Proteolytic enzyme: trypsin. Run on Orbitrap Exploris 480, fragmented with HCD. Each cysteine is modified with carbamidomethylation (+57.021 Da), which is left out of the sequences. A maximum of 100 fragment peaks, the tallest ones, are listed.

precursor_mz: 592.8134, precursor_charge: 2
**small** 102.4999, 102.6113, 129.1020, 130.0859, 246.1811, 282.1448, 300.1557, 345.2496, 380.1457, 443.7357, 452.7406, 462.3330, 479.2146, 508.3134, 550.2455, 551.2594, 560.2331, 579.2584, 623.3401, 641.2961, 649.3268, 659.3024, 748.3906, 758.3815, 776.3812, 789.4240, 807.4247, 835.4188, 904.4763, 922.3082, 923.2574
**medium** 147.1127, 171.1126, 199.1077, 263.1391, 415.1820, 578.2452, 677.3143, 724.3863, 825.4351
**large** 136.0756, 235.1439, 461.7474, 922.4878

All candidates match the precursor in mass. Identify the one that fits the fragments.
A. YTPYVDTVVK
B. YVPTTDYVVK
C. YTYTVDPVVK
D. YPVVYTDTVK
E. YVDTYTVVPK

The answer is B. Looking at matched b and y ions, we get 3 for A, 11 for B, 3 for C, 3 for D and 5 for E.

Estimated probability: 99%
Labelled peaks: 147.1127 (y1) | 246.1811 (y2) | 345.2496 (y3) | 508.3134 (y4) | 623.3401 (y5) | 724.3863 (y6) | 825.4351 (y7) | 922.4878 (y8) | 461.7474 (y8^2) | 263.1391 (b2) | 677.3143 (b6) | 129.1020 (y1-H2O) | 130.0859 (y1-NH3) | 807.4247 (y7-H2O) | 904.4763 (y8-H2O) | 452.7406 (y8-H2O^2) | 659.3024 (b6-H2O) | 235.1439 (a2) | 171.1126 (int(PT-CO)) | 199.1077 (int(PT)) | 282.1448 (int(PTT-H2O)) | 300.1557 (int(PTT)) | 380.1457 (int(TDY)) | 415.1820 (int(PTTD)) | 479.2146 (int(TDYV)) | 578.2452 (int(PTTDY)) | 136.0756 (immonium Y)